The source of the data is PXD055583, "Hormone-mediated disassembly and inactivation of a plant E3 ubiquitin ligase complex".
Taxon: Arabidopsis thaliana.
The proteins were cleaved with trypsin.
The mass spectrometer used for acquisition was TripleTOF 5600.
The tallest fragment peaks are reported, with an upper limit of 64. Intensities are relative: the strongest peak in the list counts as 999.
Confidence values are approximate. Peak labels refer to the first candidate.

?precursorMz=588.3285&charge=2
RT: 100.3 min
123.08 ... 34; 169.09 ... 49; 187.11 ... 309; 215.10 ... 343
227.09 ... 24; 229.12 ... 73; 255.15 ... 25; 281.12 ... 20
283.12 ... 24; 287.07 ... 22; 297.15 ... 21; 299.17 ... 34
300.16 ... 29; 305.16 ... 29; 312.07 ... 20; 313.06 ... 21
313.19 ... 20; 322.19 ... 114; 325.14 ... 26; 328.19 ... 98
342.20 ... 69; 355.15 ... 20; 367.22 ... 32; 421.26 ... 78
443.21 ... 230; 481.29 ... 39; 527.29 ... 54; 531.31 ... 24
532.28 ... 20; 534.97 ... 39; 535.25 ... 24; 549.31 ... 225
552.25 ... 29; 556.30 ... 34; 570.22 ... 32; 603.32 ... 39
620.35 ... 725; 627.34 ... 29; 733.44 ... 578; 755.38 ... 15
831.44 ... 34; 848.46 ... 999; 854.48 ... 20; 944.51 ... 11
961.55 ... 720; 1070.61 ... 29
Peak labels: 187.11: a(2), 215.10: b(2), 299.17: internal AQV, 305.16: y(2)-NH3, 313.19: internal IAQ, 322.19: y(2), 328.19: b(3), 342.20: internal LDI, 367.22: y(6) 2+, 421.26: y(3), 443.21: b(4), 481.29: y(8) 2+, 532.28: y(4)-NH3, 549.31: y(4), 556.30: b(5), 603.32: y(5)-NH3, 620.35: y(5), 627.34: b(6), 733.44: y(6), 831.44: y(7)-NH3, 848.46: y(7), 944.51: y(8)-NH3, 961.55: y(8)
Proposed sequence: DVLDIAQVFR [secure]
Elemental formula: C53H86N14O16 | Share of listed intensity explained: 88% | Order not fixed by the main ion series: D1-V2, F9-R10